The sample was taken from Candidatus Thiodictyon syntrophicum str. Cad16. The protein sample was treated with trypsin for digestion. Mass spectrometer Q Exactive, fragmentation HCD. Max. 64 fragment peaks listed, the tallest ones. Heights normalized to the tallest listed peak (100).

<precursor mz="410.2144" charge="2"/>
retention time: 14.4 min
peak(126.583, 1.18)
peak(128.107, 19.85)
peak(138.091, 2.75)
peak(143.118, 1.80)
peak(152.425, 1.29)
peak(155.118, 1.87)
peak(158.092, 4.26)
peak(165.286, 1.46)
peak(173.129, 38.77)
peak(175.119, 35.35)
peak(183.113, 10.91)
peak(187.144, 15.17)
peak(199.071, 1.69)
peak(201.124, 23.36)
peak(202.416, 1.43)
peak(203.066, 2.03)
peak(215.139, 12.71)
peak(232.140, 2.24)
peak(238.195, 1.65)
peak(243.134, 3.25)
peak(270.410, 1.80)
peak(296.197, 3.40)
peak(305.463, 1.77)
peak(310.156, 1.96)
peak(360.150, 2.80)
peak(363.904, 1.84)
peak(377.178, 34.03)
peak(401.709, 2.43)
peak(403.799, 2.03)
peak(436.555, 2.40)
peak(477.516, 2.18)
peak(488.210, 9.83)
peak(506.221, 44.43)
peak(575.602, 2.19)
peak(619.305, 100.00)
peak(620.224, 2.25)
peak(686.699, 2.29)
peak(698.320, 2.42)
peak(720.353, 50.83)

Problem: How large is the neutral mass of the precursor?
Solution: M = (m/z − 1.00728) × 2 = 818.414 Da.

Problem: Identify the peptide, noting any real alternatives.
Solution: VTLESDR, probability 99%

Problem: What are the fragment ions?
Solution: 175.119 (y1) | 377.178 (y3) | 506.221 (y4) | 619.305 (y5) | 310.156 (y5 2+) | 720.353 (y6) | 201.124 (b2) | 158.092 (y1-NH3) | 360.150 (y3-NH3) | 488.210 (y4-H2O) | 183.113 (b2-H2O) | 296.197 (b3-H2O) | 173.129 (a2) | 187.144 (internal TL-CO) | 203.066 (internal SD) | 215.139 (internal TL) | 243.134 (internal LE)

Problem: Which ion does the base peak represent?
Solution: The peak at m/z 619.305 is assigned to y5, which represents the last 5 residues (LESDR), charge 1+.

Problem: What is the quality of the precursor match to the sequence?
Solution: Using the theoretical m/z of 410.2140, one obtains an error of +1.0 ppm.

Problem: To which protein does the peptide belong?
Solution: Acyl-CoA dehydrogenase (THSYN_13025, A0A2K8U870), residues 339 to 345.

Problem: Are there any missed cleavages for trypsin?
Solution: None present.